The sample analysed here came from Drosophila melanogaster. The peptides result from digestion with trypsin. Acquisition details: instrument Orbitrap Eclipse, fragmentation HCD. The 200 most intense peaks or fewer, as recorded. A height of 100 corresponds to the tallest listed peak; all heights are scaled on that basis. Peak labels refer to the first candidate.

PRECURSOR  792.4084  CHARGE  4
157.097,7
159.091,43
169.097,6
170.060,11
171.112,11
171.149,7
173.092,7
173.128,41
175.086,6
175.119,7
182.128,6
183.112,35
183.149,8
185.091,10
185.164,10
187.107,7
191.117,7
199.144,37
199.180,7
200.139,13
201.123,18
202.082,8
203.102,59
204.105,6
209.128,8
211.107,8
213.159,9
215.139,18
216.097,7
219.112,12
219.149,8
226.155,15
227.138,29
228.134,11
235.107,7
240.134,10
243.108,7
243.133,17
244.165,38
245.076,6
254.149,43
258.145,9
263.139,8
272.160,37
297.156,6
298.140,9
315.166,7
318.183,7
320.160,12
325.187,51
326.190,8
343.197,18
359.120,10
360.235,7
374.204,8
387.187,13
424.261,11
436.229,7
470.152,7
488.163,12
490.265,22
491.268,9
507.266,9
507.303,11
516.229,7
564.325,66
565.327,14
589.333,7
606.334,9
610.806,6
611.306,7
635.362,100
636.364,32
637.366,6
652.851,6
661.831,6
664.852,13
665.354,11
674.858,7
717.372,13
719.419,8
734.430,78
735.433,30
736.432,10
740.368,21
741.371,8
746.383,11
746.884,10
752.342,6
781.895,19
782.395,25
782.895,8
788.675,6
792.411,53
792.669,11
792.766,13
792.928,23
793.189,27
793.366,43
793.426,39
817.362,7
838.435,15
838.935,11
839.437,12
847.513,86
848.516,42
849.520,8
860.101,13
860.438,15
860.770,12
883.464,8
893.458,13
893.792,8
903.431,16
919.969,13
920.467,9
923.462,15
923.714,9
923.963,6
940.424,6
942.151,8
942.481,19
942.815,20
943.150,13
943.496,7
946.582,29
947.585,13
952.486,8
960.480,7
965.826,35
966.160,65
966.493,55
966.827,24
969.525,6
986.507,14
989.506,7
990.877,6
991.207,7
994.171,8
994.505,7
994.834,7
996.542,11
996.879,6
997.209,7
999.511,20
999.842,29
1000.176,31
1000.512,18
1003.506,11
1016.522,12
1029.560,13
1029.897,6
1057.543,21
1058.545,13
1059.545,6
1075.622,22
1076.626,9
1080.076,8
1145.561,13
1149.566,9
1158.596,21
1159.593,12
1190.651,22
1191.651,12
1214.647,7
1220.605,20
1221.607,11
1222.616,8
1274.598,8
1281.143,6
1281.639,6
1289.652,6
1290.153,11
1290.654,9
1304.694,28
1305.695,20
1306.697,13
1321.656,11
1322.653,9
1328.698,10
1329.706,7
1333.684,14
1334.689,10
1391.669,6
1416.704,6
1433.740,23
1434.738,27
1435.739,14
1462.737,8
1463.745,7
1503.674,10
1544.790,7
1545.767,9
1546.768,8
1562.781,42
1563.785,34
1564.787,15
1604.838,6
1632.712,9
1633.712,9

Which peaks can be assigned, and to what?
360.235 y3 +GRK | 507.303 y4 +F | 564.325 y5 +G | 635.362 y6 +A | 318.183 y6^2+ | 734.430 y7 +V | 847.513 y8 +L | 424.261 y8^2+ | 946.582 y9 +V | 1075.622 y10 +E | 1190.651 y11 +D | 1304.694 y12 +N | 652.851 y12^2+ | 1433.740 y13 +E | 717.372 y13^2+ | 1562.781 y14 +E | 781.895 y14^2+ | 838.435 y15^2+ +I | 919.969 y16^2+ +Y | 1289.652 y23^2+ | 860.101 y23^3+ | 942.151 y25^3+ +FV | 965.826 y26^3+ +A | 999.511 y27^3+ +T | 171.112 b1 +[+57.0215]-I | 272.160 b2 +T | 343.197 b3 +A | 490.265 b4 +F | 589.333 b5 +V | 1214.647 b11 | 1328.698 b12 +N | 664.852 b12^2+ | 746.383 b13^2+ +Y | 1604.838 b14 +I | 1416.704 y13-NH3 | 1545.767 y14-NH3 | 1281.143 y23-NH3^2+ | 254.149 b2-H2O | 325.187 b3-H2O | 923.462 b16-NH3^2+ | 1321.656 b24-H2O^2+ | 244.165 a2 | 792.411 prec^4+ | 173.092 TA internal | 173.128 SL-CO internal | 183.112 SL-H2O internal | 185.164 VL-CO internal | 191.117 AF-CO internal | 200.139 LN-CO internal | 201.123 SL internal | 213.159 VL internal | 215.139 IE-CO internal | 219.112 AF internal | 228.134 LN internal | 240.134 GSL-H2O internal | 243.133 IE internal | 245.076 DE internal | 258.145 GSL internal | 297.156 SLN-H2O internal | 315.166 SLN internal | 320.160 TAF internal | 359.120 END internal | 488.163 EEND internal | 326.190 b3-H2O iso1 | 491.268 b4 iso1 | 565.327 y5 iso1 | 636.364 y6 iso1 | 637.366 y6 iso2 | 665.354 b12^2+ iso1 | 735.433 y7 iso1 | 736.432 y7 iso2 | 746.884 b13^2+ iso1 | 782.395 y14^2+ iso1 | 782.895 y14^2+ iso2 | 838.935 y15^2+ iso1 | 839.437 y15^2+ iso2 | 848.516 y8 iso1 | 849.520 y8 iso2 | 860.438 y23^3+ iso1 | 860.770 y23^3+ iso2 | 920.467 y16^2+ iso1 | 923.963 b16-NH3^2+ iso1 | 942.481 y25^3+ iso1 | 942.815 y25^3+ iso2 | 943.150 y25^3+ iso3 | 947.585 y9 iso1 | 966.160 y26^3+ iso1 | 966.493 y26^3+ iso2 | 966.827 y26^3+ iso3 | 999.842 y27^3+ iso1 | 1000.176 y27^3+ iso2 | 1000.512 y27^3+ iso3 | 1076.626 y10 iso1 | 1191.651 y11 iso1 | 1281.639 y23-NH3^2+ iso1 | 1290.153 y23^2+ iso1 | 1290.654 y23^2+ iso2 | 1305.695 y12 iso1 | 1306.697 y12 iso2 | 1329.706 b12 iso1 | 1434.738 y13 iso1 | 1435.739 y13 iso2 | 1546.768 y14-NH3 iso1 | 1563.785 y14 iso1 | 1564.787 y14 iso2

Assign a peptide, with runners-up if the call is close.
[+57.0215]-ITAFVPRDGSLNYIEENDEVLVAGFGRK
Confidence: 0.85
Other candidates: none of these - 0.15

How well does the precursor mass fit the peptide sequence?
Taking 792.4096 as the calculated m/z, the error equals -1.6 ppm.

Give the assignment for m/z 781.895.
The m/z 781.895 peak is y14^2+, meaning the last 14 residues (EENDEVLVAGFGRK), charge 2+.